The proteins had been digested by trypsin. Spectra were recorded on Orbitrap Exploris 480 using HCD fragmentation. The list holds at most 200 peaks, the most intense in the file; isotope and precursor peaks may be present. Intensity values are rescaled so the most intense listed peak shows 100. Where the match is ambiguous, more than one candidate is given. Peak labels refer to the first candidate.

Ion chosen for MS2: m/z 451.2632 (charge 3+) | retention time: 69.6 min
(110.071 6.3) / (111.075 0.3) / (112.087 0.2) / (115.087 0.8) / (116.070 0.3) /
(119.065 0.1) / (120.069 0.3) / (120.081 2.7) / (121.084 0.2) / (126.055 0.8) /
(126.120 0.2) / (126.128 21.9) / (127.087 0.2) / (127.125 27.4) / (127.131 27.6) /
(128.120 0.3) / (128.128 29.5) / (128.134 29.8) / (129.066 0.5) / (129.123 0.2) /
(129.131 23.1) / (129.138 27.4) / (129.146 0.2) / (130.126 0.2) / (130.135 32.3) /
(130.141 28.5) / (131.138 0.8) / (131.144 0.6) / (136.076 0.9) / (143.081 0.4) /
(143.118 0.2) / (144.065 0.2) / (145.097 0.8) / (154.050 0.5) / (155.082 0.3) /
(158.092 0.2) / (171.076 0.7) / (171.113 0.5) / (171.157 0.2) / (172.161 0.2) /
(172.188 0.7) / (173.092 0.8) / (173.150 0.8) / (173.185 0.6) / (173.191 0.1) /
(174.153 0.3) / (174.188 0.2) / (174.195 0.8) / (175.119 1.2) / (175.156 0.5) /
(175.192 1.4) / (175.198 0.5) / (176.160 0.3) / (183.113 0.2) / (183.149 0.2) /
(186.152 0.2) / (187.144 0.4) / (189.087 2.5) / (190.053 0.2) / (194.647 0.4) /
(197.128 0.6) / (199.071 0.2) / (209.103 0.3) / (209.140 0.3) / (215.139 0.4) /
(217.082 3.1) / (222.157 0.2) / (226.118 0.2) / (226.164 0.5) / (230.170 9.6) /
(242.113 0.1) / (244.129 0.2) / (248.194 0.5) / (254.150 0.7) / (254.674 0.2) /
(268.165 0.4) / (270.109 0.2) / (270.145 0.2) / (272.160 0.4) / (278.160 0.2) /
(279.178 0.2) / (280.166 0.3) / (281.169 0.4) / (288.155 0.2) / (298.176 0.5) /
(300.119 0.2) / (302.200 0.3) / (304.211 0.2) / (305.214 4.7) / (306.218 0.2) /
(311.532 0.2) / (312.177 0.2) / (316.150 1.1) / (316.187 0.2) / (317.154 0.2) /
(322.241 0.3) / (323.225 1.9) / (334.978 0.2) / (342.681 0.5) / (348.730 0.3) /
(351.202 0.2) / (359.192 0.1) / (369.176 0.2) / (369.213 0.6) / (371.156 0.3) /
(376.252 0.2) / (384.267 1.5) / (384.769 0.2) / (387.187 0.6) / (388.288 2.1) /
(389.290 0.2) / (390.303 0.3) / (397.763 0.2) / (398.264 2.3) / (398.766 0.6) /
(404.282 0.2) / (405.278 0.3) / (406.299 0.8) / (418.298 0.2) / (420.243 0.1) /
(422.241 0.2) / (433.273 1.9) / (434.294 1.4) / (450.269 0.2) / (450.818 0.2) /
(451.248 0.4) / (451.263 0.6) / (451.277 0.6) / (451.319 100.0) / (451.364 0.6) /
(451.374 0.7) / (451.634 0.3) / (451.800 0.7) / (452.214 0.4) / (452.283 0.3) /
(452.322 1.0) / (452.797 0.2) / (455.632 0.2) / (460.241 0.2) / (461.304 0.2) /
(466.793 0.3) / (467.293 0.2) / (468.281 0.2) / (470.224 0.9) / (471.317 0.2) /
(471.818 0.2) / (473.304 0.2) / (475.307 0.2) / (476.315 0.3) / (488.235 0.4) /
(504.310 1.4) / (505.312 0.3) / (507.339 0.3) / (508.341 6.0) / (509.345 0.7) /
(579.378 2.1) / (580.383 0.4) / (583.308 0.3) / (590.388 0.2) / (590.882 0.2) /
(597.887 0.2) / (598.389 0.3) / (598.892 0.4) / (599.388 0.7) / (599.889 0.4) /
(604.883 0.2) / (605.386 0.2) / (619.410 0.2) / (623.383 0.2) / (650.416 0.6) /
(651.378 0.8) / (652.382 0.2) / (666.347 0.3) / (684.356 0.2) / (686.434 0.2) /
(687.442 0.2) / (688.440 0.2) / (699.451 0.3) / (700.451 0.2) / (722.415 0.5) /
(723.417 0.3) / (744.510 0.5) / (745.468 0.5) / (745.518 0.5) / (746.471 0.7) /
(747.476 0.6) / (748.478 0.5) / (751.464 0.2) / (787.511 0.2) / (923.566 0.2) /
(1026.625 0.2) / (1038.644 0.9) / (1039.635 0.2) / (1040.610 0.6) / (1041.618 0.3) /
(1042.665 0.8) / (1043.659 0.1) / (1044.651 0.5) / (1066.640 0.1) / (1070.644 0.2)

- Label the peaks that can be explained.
  reporter ion at 126.120 | reporter ion at 126.128 | reporter ion at 127.125 | reporter ion at 127.131 | reporter ion at 128.128 | reporter ion at 128.134 | reporter ion at 129.131 | reporter ion at 129.138 | reporter ion at 130.135 | reporter ion at 130.141 | reporter ion at 131.138 | reporter ion at 131.144 | a2 at 189.087 | b2-H2O at 199.071 | b2 at 217.082 | internal TAA-H2O at 226.118 | y1++ at 226.164 | internal TAA at 244.129 | internal VAT-H2O at 254.150 | y2++ at 254.674 | internal VAT at 272.160 | a3 at 288.155 | internal TLT-H2O at 298.176 | cleaved tag at 305.214 | cleaved tag isotope at 306.218 | b3 at 316.150 | internal TLT at 316.187 | b3 isotope at 317.154 | a4 at 359.192 | b4-H2O at 369.176 | b4 at 387.187 | y1-NH3 at 434.294 | prec+++ at 451.263 | a5 at 460.241 | b5-H2O at 470.224 | b5 at 488.235 | y2 at 508.341 | y2 isotope at 509.345 | y3 at 579.378 | y3 isotope at 580.383 | b6-H2O at 583.308 | y4 at 650.416 | b7-H2O at 684.356 | y5 at 751.464

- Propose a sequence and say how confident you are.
    SEVATLTAAGK[TMTpro]	99%